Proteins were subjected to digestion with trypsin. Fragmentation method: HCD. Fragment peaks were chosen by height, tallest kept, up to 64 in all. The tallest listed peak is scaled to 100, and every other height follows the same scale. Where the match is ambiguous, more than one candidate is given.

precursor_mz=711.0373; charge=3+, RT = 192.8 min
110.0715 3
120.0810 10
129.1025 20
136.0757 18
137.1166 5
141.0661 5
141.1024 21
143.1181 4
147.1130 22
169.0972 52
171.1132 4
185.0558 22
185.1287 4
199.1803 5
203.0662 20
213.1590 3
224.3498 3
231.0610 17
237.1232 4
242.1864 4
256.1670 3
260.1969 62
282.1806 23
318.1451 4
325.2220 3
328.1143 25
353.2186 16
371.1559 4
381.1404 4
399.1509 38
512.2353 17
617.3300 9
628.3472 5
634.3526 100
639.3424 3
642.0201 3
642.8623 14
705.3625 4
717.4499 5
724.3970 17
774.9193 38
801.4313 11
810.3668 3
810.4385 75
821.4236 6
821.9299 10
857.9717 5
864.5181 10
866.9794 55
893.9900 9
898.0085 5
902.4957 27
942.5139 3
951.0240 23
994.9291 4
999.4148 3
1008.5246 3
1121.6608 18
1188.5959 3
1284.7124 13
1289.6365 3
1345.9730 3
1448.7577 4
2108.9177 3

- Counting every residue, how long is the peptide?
  It contains 19 residues.

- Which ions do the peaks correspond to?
  147.1130 (y1); 260.1969 (y2); 717.4499 (y6); 864.5181 (y7); 1121.6608 (y10); 1284.7124 (y11); 642.8623 (y11(2+)); 724.3970 (y12(2+)); 774.9193 (y13(2+)); 810.4385 (y14(2+)); 866.9794 (y15(2+)); 902.4957 (y16(2+)); 951.0240 (y17(2+)); 231.0610 (b2); 328.1143 (b3); 399.1509 (b4); 512.2353 (b5); 129.1025 (y1-H2O); 242.1864 (y2-H2O); 634.3526 (y11-NH3(2+)); 801.4313 (y14-H2O(2+)); 857.9717 (y15-H2O(2+)); 893.9900 (y16-NH3(2+)); 942.5139 (y17-NH3(2+)); 381.1404 (b4-H2O); 203.0662 (a2); 371.1559 (a4); 705.3625 (parent-NH3(3+)); 141.1024 (internal PA-CO); 169.0972 (internal PA); 185.1287 (internal AL); 256.1670 (internal ALA); 282.1806 (internal PAL); 353.2186 (internal PALA); 617.3300 (internal PALATY); 120.0810 (imm. F); 136.0757 (imm. Y)

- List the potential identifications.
  DDPALATYYGSLFKLTDLK
Assignment confidence: almost certain, 99%